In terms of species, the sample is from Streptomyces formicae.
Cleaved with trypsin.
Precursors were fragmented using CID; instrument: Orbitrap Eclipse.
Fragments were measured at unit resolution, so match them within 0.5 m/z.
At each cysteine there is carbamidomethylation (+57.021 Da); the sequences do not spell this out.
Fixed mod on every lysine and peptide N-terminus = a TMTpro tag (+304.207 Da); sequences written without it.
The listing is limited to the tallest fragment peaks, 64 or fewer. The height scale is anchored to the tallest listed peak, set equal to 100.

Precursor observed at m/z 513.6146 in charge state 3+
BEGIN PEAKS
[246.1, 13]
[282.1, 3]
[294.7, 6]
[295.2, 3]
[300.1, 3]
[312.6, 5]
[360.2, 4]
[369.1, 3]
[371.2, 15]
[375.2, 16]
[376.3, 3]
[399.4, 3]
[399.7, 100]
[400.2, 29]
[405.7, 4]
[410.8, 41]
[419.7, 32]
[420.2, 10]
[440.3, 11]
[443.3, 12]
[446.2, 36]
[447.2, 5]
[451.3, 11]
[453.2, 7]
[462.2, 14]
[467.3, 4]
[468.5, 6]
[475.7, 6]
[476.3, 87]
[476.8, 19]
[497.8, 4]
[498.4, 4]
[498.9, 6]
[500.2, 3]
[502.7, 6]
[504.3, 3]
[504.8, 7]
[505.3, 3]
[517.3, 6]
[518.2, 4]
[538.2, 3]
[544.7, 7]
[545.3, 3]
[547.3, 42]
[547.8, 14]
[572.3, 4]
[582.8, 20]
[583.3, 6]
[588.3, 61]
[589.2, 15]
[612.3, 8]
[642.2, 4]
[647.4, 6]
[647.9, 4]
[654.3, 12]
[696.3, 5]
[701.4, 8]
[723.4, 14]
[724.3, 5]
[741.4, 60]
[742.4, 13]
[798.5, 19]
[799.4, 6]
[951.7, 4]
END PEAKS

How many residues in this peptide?
Residues: 11.

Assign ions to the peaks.
246.1	y2
375.2	y3
446.2	y4
517.3	y5
588.3	y6
294.7	y6^2+
701.4	y7
798.5	y8
399.7	y8^2+
443.3	y9^2+
654.3	b2
741.4	b3
371.2	b3^2+
419.7	b4^2+
476.3	b5^2+
547.3	b7^2+
582.8	b8^2+
647.4	b9^2+
500.2	y5-NH3
723.4	b3-H2O
440.3	a1
376.3	y3 isotope
447.2	y4 isotope
589.2	y6 isotope
724.3	b3-H2O isotope
742.4	b3 isotope
799.4	y8 isotope

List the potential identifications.
YWSPIAAAEAR, probability 0.99